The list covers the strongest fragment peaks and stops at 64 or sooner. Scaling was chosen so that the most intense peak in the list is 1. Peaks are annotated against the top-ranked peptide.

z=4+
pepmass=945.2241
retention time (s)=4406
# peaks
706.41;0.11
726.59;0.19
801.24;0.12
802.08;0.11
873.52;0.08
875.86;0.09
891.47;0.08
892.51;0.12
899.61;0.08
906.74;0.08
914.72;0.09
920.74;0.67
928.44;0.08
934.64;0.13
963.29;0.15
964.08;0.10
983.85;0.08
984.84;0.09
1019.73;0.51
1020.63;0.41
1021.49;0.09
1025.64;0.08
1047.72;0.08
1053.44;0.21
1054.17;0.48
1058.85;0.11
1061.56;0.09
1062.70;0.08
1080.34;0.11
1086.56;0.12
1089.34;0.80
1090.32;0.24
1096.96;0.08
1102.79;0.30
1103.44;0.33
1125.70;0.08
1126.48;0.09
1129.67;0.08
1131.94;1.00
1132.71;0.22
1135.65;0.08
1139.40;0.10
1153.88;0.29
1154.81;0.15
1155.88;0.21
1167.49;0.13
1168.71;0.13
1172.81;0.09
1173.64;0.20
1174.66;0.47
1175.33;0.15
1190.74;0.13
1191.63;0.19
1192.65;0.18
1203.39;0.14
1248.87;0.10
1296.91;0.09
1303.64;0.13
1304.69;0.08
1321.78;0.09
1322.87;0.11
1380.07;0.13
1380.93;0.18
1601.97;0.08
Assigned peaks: y6 = 706.41, y8 +SV = 892.51, y11 +DAG = 1135.65, y18++ = 934.64, y19++ +V = 983.85, y21++ +PI = 1089.34, y21+++ = 726.59, y22++ +E = 1153.88, y23++ +V = 1203.39, y27+++ = 920.74, y32+++ = 1102.79, y33+++ +S = 1131.94, y35+++ +GA = 1174.66, b10 = 891.47, b17 = 1601.97, b19++ +PI = 906.74, b26++ = 1248.87, b11 or y30+++ = 1019.73, b28++ or y27++ = 1380.07
Putative peptide: AGEGASFTGLKPAGEVEPIVAEADKAFDAGSVTELTDK
ID confidence: 0.99
Modified residues: none; Molecular formula: C165H261N41O60; Share of listed intensity explained: 46%; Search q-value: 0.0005; Measured neutral mass: 3776.867 Da; Residues whose order the peaks leave open: A1-E3, G4-A5, F7-L10, P12-E15, P18-I19, A21-A26, D28-G30, S31-V32, T33-K38

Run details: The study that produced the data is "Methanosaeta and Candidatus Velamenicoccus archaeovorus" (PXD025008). Sample conditions: run type: fraction series; organism: Methanosaeta and Candidatus Velamenicoccus archaeovorus (enrichment culture); material: cells; medium: methanogenic medium with limonene as carbon source; fraction: gel slice 10. The proteins were cleaved with trypsin. MS2 spectra: CID, acquired on LTQ Orbitrap Velos. MS2 resolution: low (0.5 m/z tolerance).